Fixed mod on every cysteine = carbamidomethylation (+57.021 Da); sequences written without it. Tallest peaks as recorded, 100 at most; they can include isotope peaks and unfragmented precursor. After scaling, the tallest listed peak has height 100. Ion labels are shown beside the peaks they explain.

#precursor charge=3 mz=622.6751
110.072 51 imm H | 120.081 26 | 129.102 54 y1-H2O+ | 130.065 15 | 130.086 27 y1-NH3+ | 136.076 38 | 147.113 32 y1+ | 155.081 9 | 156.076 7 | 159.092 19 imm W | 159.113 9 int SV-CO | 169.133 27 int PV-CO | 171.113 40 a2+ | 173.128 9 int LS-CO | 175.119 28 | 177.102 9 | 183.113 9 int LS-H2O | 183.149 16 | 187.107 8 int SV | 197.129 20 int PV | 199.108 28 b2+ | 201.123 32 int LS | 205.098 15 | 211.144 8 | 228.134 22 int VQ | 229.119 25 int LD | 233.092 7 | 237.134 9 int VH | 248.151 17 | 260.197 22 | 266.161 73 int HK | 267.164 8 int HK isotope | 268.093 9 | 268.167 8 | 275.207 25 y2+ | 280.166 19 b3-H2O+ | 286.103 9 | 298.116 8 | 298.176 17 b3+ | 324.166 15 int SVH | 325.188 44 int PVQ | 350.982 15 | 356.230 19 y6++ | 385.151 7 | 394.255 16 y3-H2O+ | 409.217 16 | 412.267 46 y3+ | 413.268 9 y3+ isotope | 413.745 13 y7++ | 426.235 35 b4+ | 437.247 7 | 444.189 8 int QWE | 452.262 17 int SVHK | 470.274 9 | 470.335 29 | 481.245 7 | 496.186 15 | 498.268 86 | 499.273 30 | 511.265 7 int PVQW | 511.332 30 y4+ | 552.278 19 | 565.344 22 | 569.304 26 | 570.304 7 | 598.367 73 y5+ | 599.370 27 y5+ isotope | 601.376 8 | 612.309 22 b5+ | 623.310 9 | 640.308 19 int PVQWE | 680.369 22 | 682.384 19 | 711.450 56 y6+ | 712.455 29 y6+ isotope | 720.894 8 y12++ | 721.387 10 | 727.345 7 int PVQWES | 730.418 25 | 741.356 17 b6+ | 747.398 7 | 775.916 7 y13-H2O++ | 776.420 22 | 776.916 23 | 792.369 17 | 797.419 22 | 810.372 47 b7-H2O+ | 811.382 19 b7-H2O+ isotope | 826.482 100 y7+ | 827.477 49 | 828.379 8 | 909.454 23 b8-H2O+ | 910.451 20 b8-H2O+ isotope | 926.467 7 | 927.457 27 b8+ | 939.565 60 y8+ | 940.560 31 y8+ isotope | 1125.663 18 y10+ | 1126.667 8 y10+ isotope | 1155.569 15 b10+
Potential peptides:
1. TPVQWESVLDLSVHKK (prob. 0.98)
Chemical formula: C85H136N22O25; Theoretical neutral mass: 1865.0047 Da; Explained intensity: 65%; Bonds covered: 13 of 15; Taxon: Homo sapiens; Precursor neutral mass: 1865.003 Da

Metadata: Origin (species): Homo sapiens. The sample was digested using trypsin. The experiment used HCD for fragmentation.